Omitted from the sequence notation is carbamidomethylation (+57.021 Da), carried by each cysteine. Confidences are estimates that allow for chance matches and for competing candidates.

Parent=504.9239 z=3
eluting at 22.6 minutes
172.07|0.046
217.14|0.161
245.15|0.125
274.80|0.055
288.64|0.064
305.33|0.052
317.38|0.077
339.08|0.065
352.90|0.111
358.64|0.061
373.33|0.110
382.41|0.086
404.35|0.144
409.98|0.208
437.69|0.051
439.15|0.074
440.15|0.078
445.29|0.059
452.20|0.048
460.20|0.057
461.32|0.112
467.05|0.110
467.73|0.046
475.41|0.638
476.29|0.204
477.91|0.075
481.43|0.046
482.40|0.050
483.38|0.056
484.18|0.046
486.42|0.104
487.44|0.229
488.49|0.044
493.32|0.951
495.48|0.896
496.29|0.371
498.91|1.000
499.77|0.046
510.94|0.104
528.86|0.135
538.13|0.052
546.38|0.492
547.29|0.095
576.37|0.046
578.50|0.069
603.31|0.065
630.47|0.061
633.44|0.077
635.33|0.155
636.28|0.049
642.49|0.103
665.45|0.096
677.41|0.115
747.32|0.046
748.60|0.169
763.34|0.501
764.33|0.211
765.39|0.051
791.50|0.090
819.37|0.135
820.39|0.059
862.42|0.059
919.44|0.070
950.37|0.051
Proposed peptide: QTQVHGANMAAVSAK (0.99)
Calculated mass: 1511.7515 Da; Precursor error: -1.0 ppm; Share of listed intensity explained: 38%; Backbone bonds with an ion: 11 of 14; Observed mass: 1511.750 Da; Residues whose order the peaks leave open: Q1-T2, S13-K15
Assignments:
172.07|0.046 <?>
217.14|0.161 <?>
245.15|0.125 <?>
274.80|0.055 <?>
288.64|0.064 <?>
305.33|0.052 <y3>
317.38|0.077 <?>
339.08|0.065 <?>
352.90|0.111 <b7-H2O²⁺ or y11³⁺>
358.64|0.061 <?>
373.33|0.110 <?>
382.41|0.086 <?>
404.35|0.144 <y4>
409.98|0.208 <b8-H2O²⁺>
437.69|0.051 <?>
439.15|0.074 <?>
440.15|0.078 <?>
445.29|0.059 <?>
452.20|0.048 <?>
460.20|0.057 <y10²⁺>
461.32|0.112 <?>
467.05|0.110 <?>
467.73|0.046 <?>
475.41|0.638 <y5>
476.29|0.204 <y5 isotope>
477.91|0.075 <?>
481.43|0.046 <?>
482.40|0.050 <?>
483.38|0.056 <?>
484.18|0.046 <?>
486.42|0.104 <?>
487.44|0.229 <?>
488.49|0.044 <?>
493.32|0.951 <?>
495.48|0.896 <?>
496.29|0.371 <?>
498.91|1.000 <precursor-H2O³⁺>
499.77|0.046 <?>
510.94|0.104 <b10-H2O²⁺>
528.86|0.135 <y11²⁺>
538.13|0.052 <?>
546.38|0.492 <y6>
547.29|0.095 <y6 isotope>
576.37|0.046 <b5-H2O>
578.50|0.069 <y12²⁺>
603.31|0.065 <?>
630.47|0.061 <?>
633.44|0.077 <?>
635.33|0.155 <?>
636.28|0.049 <?>
642.49|0.103 <y13²⁺>
665.45|0.096 <?>
677.41|0.115 <y7>
747.32|0.046 <?>
748.60|0.169 <?>
763.34|0.501 <?>
764.33|0.211 <?>
765.39|0.051 <?>
791.50|0.090 <y8>
819.37|0.135 <?>
820.39|0.059 <?>
862.42|0.059 <y9>
919.44|0.070 <y10>
950.37|0.051 <?>

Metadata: Biological source: Magallana gigas. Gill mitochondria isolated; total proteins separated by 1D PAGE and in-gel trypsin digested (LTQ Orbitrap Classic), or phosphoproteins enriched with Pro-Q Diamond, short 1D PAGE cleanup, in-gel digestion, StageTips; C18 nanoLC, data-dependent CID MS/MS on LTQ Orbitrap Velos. The sample: material: gill mitochondria; extract: phosphoprotein-enriched mitochondrial proteins. The peptides result from digestion with trypsin. The data were collected using CID fragmentation. Fragment tolerance: 0.5 m/z.